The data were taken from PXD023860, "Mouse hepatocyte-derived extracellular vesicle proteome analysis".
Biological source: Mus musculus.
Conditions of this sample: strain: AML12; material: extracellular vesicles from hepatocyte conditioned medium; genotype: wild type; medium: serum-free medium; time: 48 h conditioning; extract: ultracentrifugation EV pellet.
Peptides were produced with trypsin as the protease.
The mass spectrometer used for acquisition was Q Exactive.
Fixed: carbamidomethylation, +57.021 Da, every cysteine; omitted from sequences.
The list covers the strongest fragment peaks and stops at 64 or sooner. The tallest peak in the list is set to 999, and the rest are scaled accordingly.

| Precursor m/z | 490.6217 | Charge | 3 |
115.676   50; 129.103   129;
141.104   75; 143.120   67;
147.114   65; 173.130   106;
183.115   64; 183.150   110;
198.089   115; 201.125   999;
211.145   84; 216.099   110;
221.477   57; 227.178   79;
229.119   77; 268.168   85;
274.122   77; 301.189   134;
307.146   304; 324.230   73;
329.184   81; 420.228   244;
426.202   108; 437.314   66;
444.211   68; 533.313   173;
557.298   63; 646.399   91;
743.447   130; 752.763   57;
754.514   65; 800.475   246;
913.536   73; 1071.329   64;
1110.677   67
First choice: DIASGLIGPLILCK (prob. 99%)
Elemental formula: C66H116N16O19S
Intensity explained: 80%
Protein: Ceruloplasmin (Cp, Q61147)
Species: Mus musculus
Order not shown by the fragments: D1-I2, A3-G5
Fragment matches:
129.10,y1-H2O
147.11,y1
183.15,internal-PL-CO
198.09,internal-ASG-H2O
201.13,a2
211.15,internal-PL
216.10,internal-ASG
227.18,internal-LI
229.12,b2
268.17,internal-IGP
274.12,internal-LC
307.15,y2
324.23,internal-PLI
329.18,internal-IASG
420.23,y3
426.20,b5-H2O
437.31,internal-PLIL
444.21,b5
533.31,y4
557.30,b6
646.40,y5
743.45,y6
800.48,y7